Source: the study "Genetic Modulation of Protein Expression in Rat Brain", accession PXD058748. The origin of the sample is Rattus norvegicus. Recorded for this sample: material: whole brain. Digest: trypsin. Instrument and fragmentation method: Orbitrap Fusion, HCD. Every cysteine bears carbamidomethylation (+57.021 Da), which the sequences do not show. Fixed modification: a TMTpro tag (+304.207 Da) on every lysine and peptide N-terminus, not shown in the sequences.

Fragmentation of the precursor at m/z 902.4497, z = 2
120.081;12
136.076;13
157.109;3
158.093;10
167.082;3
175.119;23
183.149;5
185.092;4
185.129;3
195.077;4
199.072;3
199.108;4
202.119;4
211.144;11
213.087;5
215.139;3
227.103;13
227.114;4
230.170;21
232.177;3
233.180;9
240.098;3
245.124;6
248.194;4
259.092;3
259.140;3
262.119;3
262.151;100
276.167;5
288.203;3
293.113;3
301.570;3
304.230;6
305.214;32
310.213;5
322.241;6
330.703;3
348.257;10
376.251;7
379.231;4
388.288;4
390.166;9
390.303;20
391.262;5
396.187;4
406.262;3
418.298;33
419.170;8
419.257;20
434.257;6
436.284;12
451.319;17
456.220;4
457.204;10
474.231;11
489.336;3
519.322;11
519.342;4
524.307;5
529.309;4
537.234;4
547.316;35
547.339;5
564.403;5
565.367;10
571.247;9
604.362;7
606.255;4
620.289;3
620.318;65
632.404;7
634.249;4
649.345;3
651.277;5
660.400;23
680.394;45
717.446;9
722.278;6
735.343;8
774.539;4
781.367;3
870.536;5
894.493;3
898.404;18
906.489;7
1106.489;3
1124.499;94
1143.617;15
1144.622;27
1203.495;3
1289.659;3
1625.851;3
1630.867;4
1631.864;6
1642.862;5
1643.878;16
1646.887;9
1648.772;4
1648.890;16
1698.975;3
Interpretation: LFDPEYFNPDSR (0.99)
PTMs: only the fixed ones
Formula: C77[13C]7H119N17[15N]2O25
Theoretical neutral mass: 1802.8800 Da
Precursor mass error: +2.7 ppm
Intensity explained: 49%
Bonds covered: 8 of 11
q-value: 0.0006
Species: Rattus norvegicus
Observed mass: 1802.885 Da
Identified fragments: immonium F 120.081, immonium Y 136.076, y1-H2O 157.109, y1-NH3 158.093, y1 175.119, int(DP-CO) 185.092, int(PE-CO) 199.108, int(DP) 213.087, int(PE) 227.103, y2-NH3 245.124, int(FN) 262.119, y2 262.151, int(EY) 293.113, intact tag 305.214, int(PEY) 390.166, a1 390.303, b1 418.298, y4-H2O 456.220, y4-NH3 457.204, y4 474.231, int(PEYF) 537.234, b2 565.367, y5-NH3 571.247, int(PEYFN) 651.277, b3 680.394, y6 735.343, y7 898.404, b5 906.489, y9-H2O 1106.489, y9 1124.499
Likely also present: NQLPLVVDAICTR, 2+, precursor 902.01. Ions: y2 276.167, b2 547.316, y5 620.318, b3 660.400, b5 870.536, y10 1143.617